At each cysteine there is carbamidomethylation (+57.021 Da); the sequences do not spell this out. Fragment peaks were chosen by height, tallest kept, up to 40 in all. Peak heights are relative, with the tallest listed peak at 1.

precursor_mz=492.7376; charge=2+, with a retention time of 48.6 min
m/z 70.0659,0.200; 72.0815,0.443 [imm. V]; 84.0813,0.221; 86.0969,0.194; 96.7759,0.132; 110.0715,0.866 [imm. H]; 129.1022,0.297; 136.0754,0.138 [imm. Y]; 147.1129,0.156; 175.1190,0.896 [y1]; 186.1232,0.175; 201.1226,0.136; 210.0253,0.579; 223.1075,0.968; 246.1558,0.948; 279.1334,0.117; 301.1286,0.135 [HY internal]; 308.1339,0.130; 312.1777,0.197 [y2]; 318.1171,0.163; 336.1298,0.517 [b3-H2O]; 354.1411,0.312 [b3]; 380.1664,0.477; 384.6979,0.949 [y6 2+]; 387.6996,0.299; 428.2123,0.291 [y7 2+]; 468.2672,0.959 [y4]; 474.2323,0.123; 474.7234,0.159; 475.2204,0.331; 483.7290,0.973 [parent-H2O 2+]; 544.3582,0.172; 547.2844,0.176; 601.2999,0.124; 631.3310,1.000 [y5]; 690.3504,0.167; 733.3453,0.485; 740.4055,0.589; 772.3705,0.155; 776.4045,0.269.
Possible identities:
- ESHYGVHR, confident
Modified residues: none; Precursor error: +3.4 ppm; Share of listed intensity explained: 49%; Backbone bonds with an ion: 6 of 7; Precursor neutral mass: 983.461 Da; Termini: one end was not made by the enzyme

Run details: Recorded for this sample: organism: Synechococcus; treatment: cyanophage infection. enzyme=trypsin. The instrument was Q Exactive, and the fragmentation method was HCD.